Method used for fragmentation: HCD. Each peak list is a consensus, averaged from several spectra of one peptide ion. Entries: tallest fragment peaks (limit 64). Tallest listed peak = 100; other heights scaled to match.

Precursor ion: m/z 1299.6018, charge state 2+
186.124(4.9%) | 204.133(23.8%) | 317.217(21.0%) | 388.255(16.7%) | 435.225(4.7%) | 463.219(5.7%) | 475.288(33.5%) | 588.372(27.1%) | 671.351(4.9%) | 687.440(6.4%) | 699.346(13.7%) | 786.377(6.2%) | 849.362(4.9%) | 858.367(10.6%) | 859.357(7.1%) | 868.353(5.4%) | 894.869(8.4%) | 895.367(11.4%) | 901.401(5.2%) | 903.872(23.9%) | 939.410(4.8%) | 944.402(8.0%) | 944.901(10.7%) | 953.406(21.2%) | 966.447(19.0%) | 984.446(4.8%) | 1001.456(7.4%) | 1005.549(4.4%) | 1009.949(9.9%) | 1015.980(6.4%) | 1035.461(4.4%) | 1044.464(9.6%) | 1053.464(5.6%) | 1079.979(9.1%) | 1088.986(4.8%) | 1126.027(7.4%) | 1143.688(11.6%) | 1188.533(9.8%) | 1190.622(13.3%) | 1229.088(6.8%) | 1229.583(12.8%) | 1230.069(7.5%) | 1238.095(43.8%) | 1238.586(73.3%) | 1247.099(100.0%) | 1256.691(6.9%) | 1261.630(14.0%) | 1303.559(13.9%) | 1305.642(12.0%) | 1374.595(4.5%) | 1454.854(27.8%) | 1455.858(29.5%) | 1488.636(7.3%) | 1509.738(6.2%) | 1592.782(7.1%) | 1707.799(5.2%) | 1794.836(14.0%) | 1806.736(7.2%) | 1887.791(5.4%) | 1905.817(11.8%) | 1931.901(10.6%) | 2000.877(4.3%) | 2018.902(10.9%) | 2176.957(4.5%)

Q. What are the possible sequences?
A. {"EIGYVHSDM[+57.0215]GFDANS[+57.0215]CAVLSAIGK": "98%"}

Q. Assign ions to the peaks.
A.
- y(2)-H2O, 186.124
- y(2), 204.133
- y(3), 317.217
- y(4), 388.255
- a(4), 435.225
- b(4), 463.219
- y(5), 475.288
- y(6), 588.372
- a(6), 671.351
- y(7), 687.440
- b(6), 699.346
- b(7), 786.377
- b(8), 901.401
- y(10), 1005.549
- y(19)-H2O^2+, 1009.949
- b(19)-H2O^2+, 1053.464
- y(12), 1190.622
- y(13), 1305.642
- y(15), 1509.738
- y(19)-H2O, 2018.902

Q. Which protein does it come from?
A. S-adenosylmethionine synthase (metK, P0A817), residues 75 to 98.

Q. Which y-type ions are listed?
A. y2, y3, y4, y5, y6, y7, y10, y12, y13 and y15.

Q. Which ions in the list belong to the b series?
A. b4, b6, b7 and b8.

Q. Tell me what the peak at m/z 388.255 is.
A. m/z 388.255 is y(4): the last 4 residues (AIGK), charge 1+.